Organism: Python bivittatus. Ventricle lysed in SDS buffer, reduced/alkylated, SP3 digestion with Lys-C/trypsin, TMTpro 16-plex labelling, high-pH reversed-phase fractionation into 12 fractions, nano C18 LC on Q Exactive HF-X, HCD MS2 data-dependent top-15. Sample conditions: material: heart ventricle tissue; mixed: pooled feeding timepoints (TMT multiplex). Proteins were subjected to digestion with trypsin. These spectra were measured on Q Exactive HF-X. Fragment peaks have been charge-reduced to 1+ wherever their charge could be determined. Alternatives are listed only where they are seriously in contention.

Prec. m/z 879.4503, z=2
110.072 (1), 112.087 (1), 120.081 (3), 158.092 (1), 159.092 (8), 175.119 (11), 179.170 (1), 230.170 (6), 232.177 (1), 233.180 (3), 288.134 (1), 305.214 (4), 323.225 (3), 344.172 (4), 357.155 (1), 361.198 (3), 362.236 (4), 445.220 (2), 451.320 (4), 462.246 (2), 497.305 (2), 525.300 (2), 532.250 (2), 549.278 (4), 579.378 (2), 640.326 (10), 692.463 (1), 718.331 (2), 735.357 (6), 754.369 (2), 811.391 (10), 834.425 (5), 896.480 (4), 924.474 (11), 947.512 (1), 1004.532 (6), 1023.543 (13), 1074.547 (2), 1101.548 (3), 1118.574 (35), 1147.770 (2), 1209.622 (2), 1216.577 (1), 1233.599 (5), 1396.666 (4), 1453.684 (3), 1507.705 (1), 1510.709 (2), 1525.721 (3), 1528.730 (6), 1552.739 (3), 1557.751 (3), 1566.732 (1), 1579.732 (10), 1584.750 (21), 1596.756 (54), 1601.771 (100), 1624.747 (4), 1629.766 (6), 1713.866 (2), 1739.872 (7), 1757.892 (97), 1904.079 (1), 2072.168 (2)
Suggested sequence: (+304.21)-GYDNGIVWSTWR 99%
Modifications: a TMTpro tag on the N-terminus
Molecular formula: C75[13C]7H117N19[15N]2O22
Calculated mass: 1756.8858 Da
Precursor error: +0.2 ppm
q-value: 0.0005
Protein: Fibrinogen gamma chain (FGG, A0A9F3QUW8)
Protein positions: 384-395
Organism: Python bivittatus
Observed mass: 1756.886 Da
Residues the ladder does not order: none
Fragment matches:
imm(R-NH3)	112.09
y(1)-NH3	158.09
imm(W)	159.09
y(1)	175.12
tag ion	305.21
y(2)-NH3	344.17
y(2)	361.20
b(1)	362.24
y(3)-NH3	445.22
y(3)	462.25
a(2)	497.31
b(2)	525.30
y(4)-NH3	532.25
y(4)	549.28
b(3)	640.33
y(5)-NH3	718.33
y(5)	735.36
b(4)	754.37
b(5)	811.39
y(6)	834.43
a(6)	896.48
b(6)	924.47
y(7)	947.51
y(8)	1004.53
b(7)	1023.54
y(9)-NH3	1101.55
y(9)	1118.57
b(8)	1209.62
y(10)-NH3	1216.58
y(10)	1233.60
y(11)	1396.67
precursor	1757.89